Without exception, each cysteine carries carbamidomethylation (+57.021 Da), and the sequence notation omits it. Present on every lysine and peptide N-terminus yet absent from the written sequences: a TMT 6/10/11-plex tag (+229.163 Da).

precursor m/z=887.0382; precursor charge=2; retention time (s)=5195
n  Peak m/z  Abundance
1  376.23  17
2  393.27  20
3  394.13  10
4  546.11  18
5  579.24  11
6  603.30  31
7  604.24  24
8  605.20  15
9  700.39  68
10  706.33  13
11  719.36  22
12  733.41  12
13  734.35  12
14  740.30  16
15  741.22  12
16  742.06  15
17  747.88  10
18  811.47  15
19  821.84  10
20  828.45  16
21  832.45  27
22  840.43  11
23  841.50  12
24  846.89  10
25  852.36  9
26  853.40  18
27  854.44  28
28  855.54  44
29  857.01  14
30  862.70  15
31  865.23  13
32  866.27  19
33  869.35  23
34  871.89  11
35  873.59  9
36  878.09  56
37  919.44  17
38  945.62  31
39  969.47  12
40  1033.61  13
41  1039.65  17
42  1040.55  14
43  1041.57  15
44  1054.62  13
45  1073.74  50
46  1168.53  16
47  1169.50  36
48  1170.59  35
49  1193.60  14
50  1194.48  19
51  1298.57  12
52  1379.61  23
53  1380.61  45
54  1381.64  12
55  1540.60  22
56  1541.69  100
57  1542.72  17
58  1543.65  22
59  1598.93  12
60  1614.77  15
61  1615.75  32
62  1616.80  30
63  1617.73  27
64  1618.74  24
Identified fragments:
* 376.23 = y1
* 603.30 = y4
* 700.39 = y5
* 719.36 = b4
* 811.47 = y6-NH3
* 828.45 = y6
* 832.45 = b5
* 878.09 = parent-H2O(2+)
* 945.62 = b6
* 1054.62 = y8
* 1073.74 = b7
* 1298.57 = b10
Suggested sequence: FNVELIQPGAVK (almost certain)
Modifications: only the fixed ones
Cleavages seen: 7 of 11
Protein: Complement C3 (C3, P01024)
Location: 1467-1478
Protein's organism: Homo sapiens
Cleavage: one end was not made by the enzyme
Residues whose order the peaks leave open: F1-E4, G9-A10

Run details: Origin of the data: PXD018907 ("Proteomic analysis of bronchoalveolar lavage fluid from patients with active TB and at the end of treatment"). Biological source: Homo sapiens. Exploratory study of the host proteome in bronchoalveolar lavage fluid supernatant from tuberculosis patients, comparing active pretreatment TB cases with clinically cured patients at the end of standard 6-month therapy (one of whom later relapsed). All ten patient samples were multiplexed in a single TMT 10-plex set and fractionated into 10 fractions before LC-MS. enzyme=trypsin. The spectra come from Orbitrap Fusion Lumos, and fragmentation was by CID. Fragment tolerance: 0.5 m/z.